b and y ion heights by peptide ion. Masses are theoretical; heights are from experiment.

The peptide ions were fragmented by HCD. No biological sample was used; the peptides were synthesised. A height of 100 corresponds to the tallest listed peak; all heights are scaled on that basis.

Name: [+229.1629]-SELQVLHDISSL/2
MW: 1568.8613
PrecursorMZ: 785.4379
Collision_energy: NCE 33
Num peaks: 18
110.071 9 immonium H
219.134 1 y2
306.166 1 y3
317.202 1 b1
446.245 2 b2
518.803 14 b7++
559.329 3 b3
576.317 100 b8++
632.859 28 b9++
671.336 8 y6
676.375 18 b10++
687.387 13 b4
719.891 5 b11++
784.420 2 y7
786.456 22 b5
899.540 28 b6
1036.599 2 b7
1151.626 1 b8

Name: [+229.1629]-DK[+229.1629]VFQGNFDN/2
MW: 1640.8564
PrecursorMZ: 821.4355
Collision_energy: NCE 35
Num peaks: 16
133.061 22 y1
248.088 24 y2
345.197 74 b1
395.156 8 y3
538.829 69 b5++
567.340 48 b6++
624.361 100 b7++
697.895 18 b8++
702.455 17 b2
755.409 67 b9++
801.523 16 b3
948.592 11 b4
1076.651 9 b5
1133.672 4 b6
1247.715 6 b7
1297.674 2 y9

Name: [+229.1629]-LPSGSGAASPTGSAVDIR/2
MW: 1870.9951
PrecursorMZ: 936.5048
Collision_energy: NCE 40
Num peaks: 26
175.119 25 y1
288.203 100 y2
343.254 30 b1
403.230 2 y3
440.307 2 b2
527.339 2 b3
573.336 2 y5
584.361 2 b4
660.367 1 y6
671.393 2 b5
717.389 3 y7
728.414 5 b6
799.451 7 b7
818.437 1 y8
870.488 6 b8
915.489 8 y9
957.520 8 b9
1002.521 5 y10
1073.559 4 y11
1144.596 1 y12
1201.617 2 y13
1288.649 1 y14
1345.671 2 y15
1432.703 3 y16
1529.755 15 y17
1584.807 1 b16

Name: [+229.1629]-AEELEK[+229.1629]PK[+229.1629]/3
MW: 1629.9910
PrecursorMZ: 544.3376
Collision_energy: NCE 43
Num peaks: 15
301.207 21 b1
376.276 26 y1
415.797 16 y3++
430.250 27 b2
473.328 100 y2
480.318 8 y4++
536.860 15 y5++
559.292 43 b3
579.842 14 b6++
601.381 6 y6++
628.369 3 b7++
665.903 7 y7++
672.377 22 b4
801.419 32 b5
959.629 3 y4

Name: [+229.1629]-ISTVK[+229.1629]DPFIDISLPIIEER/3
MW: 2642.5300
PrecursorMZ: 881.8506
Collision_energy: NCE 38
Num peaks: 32
175.119 17 y1
304.162 18 y2
343.254 13 b1
430.286 6 b2
433.204 3 y3
494.334 8 b5++
531.334 8 b3
546.288 3 y4
551.847 100 b6++
600.374 3 b7++
630.402 6 b4
659.372 2 y5
673.908 15 b8++
730.450 6 b9++
756.425 21 y6
787.963 35 b10++
844.505 6 b11++
869.509 4 y7
888.021 11 b12++
944.563 9 b13++
956.541 13 y8
987.660 1 b5
1007.575 2 y15++
1069.625 32 y9
1102.687 6 b6
1151.149 3 y18++
1184.652 13 y10
1235.216 1 b18++
1297.736 7 y11
1444.805 2 y12
1541.857 45 y13
1656.884 3 y14

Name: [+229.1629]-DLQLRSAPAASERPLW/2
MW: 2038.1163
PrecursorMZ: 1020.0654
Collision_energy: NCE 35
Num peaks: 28
205.097 1 y1
318.181 3 y2
345.197 16 b1
415.234 9 y3
458.281 4 b2
571.335 12 y4
586.340 11 b3
591.346 3 b9++
626.864 5 b10++
670.380 2 b11++
670.857 2 y12++
699.424 4 b4
700.378 2 y5
727.399 3 y13++
734.901 7 b12++
787.410 2 y6
791.428 4 y14++
812.952 30 b13++
847.970 100 y15++
855.525 4 b5
858.447 2 y7
861.478 3 b14++
918.020 10 b15++
1013.594 2 b7
1026.537 12 y9
1097.574 6 y10
1184.606 9 y11
1468.796 5 b12

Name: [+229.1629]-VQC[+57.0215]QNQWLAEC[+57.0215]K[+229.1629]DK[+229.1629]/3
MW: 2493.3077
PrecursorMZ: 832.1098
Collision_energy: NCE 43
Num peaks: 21
329.239 85 b1
376.276 100 y1
424.784 2 y3++
457.297 79 b2
491.303 16 y2
504.799 8 y4++
569.321 3 y5++
604.839 7 y6++
617.328 28 b3
661.381 4 y7++
745.386 23 b4
754.421 2 y8++
848.561 4 y3
859.429 28 b5
987.488 28 b6
1008.591 5 y4
1137.634 3 y5
1173.567 6 b7
1208.671 9 y6
1286.651 3 b8
1321.755 5 y7

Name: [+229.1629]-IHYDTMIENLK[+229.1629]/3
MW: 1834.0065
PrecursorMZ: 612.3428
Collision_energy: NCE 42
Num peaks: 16
240.660 14 b2++
322.192 11 b3++
343.254 30 b1
376.276 68 y1
379.705 100 b4++
430.229 54 b5++
480.313 59 b2
489.360 23 y2
495.749 4 b6++
603.403 28 y3
643.377 6 b3
732.445 29 y4
758.403 22 b4
845.529 7 y5
859.451 16 b5
990.492 7 b6

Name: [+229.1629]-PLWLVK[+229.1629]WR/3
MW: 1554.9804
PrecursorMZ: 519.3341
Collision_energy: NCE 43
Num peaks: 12
175.119 100 y1
361.198 6 y2
409.266 4 y4++
440.307 32 b2
598.402 15 b6++
626.386 33 b3
718.456 5 y3
739.470 11 b4
817.525 8 y4
930.609 13 y5
1116.688 9 y6
1229.772 6 y7

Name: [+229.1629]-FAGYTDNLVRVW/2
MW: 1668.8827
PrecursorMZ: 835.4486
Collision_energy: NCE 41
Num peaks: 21
205.097 11 y1
304.166 7 y2
377.239 49 b1
448.276 24 b2
460.267 9 y3
505.297 32 b3
559.335 6 y4
668.361 40 b4
672.419 7 y5
683.869 12 b10++
769.408 24 b5
786.462 100 y6
884.435 77 b6
901.489 9 y7
998.478 80 b7
1002.537 8 y8
1111.562 23 b8
1165.600 8 y9
1210.631 13 b9
1222.621 17 y10
1293.659 25 y11

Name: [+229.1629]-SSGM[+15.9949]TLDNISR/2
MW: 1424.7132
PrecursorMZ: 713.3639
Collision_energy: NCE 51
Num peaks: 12
175.119 90 y1
262.151 22 y2
317.202 32 b1
375.235 11 y3
404.234 21 b2
461.256 41 b3
489.278 100 y4
604.305 7 y5
608.291 8 b4
709.339 4 b5
717.389 48 y6
818.437 8 y7

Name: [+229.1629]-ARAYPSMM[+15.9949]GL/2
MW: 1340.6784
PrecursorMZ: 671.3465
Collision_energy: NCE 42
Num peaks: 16
132.102 38 y1
189.123 49 y2
301.207 8 b1
336.159 13 y3
394.734 28 b5++
438.250 100 b6++
457.308 19 b2
503.771 68 b7++
528.346 10 b3
577.288 13 b8++
605.799 4 b9++
651.284 3 y6
691.409 25 b4
788.462 3 b5
875.494 57 b6
1006.534 26 b7